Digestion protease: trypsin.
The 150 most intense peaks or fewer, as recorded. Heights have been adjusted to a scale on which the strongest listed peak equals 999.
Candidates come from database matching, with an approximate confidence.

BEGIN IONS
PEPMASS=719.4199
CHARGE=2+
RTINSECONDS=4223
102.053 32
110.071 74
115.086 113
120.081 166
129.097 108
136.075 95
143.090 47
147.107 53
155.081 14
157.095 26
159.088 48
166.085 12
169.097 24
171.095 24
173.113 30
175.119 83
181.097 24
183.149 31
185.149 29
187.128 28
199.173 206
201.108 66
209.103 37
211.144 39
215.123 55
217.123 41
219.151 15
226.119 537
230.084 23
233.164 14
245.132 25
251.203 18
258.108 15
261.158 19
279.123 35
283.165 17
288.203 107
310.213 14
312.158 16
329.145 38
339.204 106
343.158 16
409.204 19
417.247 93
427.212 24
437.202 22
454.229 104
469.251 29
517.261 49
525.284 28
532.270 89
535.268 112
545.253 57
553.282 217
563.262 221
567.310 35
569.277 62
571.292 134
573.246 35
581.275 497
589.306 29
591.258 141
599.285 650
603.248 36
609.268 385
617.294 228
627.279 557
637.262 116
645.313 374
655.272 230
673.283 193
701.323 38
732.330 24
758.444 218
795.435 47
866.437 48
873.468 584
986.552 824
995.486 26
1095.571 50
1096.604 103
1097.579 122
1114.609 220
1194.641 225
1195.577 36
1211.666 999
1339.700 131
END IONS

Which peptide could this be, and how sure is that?
LLPQIDILDEIR
Conf.: 99%

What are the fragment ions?
1211.67 is y10, 986.55 is y8, 873.47 is y7, 1194.64 is y10-NH3, 1114.61 is y9, 758.44 is y6, 1097.58 is y9-NH3, 288.20 is y2, 339.20 is internal-LPQ, 454.23 is internal-PQID, 1096.60 is y9-H2O, 417.25 is y3, 532.27 is y4, 175.12 is y1, 567.31 is internal-PQIDI

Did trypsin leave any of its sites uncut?
Missed sites: 0.

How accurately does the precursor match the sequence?
The theoretical m/z is 719.4192, which gives an error of +1.0 ppm.

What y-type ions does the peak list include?
y1, y2, y3, y4, y6, y7, y8, y9 and y10.